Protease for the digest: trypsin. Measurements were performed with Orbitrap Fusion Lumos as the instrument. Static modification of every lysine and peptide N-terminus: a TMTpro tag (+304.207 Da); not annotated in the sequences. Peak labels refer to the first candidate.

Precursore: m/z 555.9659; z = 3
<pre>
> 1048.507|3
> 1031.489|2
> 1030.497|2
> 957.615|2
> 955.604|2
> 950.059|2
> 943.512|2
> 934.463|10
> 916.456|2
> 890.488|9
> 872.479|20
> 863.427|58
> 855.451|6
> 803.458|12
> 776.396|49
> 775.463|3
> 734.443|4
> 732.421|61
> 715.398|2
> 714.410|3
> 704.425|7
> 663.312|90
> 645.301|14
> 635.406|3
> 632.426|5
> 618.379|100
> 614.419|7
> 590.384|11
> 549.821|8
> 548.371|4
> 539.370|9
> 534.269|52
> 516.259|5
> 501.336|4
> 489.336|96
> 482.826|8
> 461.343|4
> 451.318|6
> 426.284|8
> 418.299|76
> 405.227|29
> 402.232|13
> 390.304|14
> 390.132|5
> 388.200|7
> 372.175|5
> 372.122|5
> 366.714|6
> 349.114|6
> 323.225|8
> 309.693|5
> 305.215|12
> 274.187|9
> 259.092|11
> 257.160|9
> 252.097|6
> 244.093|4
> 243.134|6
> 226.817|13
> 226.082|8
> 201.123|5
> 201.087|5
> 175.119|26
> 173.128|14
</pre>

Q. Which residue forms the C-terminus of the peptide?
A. R (arginine).

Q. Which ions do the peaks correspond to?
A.
  618.379 b3
  489.336 b2
  663.312 y5
  418.299 b1
  732.421 b4
  863.427 y7
  534.269 y4
  776.396 y6
  405.227 y3
  175.119 y1
  872.479 b6-H2O
  173.128 int. SL-CO
  645.301 y5-H2O
  390.304 a1
  803.458 b5
  305.215 cleaved tag
  590.384 a3
  259.092 int. EE
  934.463 y8
  257.160 y2-NH3
  890.488 b6
  274.187 y2
  226.082 int. EN-H2O
  704.425 a4
  388.200 y3-NH3
  243.134 int. LE
  201.087 int. AE
  390.132 int. EEM
  516.259 y4-H2O
  372.122 int. EEM-H2O
  372.175 int. LEE
  201.123 int. SL
  244.093 int. EN
  461.343 a2
  775.463 a5
  1048.507 y9
  714.410 b4-H2O
  916.456 y8-H2O
  715.398 b4-NH3
  1031.489 y9-NH3
  1030.497 y9-H2O

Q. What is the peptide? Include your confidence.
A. LAENASLEEMVR (very strong, 99%)

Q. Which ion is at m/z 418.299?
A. The peak at m/z 418.299 is assigned to b1, which represents the first residue (L), charge 1+.

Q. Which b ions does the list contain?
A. b1, b2, b3, b4, b5 and b6.

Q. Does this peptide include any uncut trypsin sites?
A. No missed sites.